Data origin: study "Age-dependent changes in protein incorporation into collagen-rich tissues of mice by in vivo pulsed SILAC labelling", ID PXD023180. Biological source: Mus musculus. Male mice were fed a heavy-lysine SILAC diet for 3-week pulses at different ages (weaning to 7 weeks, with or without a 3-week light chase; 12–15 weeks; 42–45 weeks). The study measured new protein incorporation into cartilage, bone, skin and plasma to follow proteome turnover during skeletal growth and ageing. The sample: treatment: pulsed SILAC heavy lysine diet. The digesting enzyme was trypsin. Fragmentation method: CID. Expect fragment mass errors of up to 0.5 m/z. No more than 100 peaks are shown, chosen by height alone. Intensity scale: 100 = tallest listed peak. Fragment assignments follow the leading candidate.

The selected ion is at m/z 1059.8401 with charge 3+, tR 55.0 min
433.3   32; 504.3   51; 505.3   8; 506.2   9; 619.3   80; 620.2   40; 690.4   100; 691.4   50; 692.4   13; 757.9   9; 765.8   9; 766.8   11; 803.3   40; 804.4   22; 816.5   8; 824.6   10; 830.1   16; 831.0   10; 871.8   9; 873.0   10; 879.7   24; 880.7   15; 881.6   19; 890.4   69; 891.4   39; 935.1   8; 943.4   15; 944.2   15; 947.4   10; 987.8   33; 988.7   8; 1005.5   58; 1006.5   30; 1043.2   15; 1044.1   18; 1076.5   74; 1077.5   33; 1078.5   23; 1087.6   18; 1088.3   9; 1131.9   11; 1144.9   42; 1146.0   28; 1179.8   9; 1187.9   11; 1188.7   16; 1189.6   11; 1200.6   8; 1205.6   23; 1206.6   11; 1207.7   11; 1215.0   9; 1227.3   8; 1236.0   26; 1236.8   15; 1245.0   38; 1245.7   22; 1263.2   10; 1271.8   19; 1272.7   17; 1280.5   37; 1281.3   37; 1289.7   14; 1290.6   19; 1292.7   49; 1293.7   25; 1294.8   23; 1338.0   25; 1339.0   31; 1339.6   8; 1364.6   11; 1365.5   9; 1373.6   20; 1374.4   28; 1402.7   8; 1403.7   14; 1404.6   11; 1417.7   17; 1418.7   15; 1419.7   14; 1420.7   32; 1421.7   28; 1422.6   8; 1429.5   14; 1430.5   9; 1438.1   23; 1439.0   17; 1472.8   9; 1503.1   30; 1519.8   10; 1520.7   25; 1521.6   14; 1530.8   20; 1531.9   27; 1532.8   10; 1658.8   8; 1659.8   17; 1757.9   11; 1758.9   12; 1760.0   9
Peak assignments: 433.3 = y3 +EER; 504.3 = y4 +A; 619.3 = y5 +D; 803.3 = y7 +LA; 890.4 = y8 +S; 1005.5 = y9 +D; 1076.5 = y10 +A; 1205.6 = y11 +E; 1292.7 = y12 +S; 1420.7 = y13 +Q; 1519.8 = y14 +V; 824.6 = y15^2 +Q; 947.4 = b8; 1289.7 = b11 +NDL; 1417.7 = b12 +Q; 1530.8 = b13 +L; 1658.8 = b14 +Q; 1757.9 = b15 +V; 879.7 = b15^2; 1144.9 = b20^2; 1280.5 = b23^2 +SLA; 1338.0 = b24^2 +D; 1402.7 = y13-18; 690.4 = y6 or b6; 830.1 = b14^2 or y22^3; 1245.0 = y22^2 or b22^2; 505.3 = y4 isotope; 620.2 = y5 isotope; 804.4 = y7 isotope; 891.4 = y8 isotope; 1006.5 = y9 isotope; 1077.5 = y10 isotope; 1206.6 = y11 isotope; 1293.7 = y12 isotope; 1418.7 = b12 isotope; 1421.7 = y13 isotope; 1758.9 = b15 isotope
Assignment: MVALM(+15.99)QEKNDLQLQVQSEADSLADAEER
Assignment confidence: 55%
Also possible: M(+15.99)VALMQEKNDLQLQVQSEADSLADAEER (45%)
These differ only in where the modification sits.
Species: Mus musculus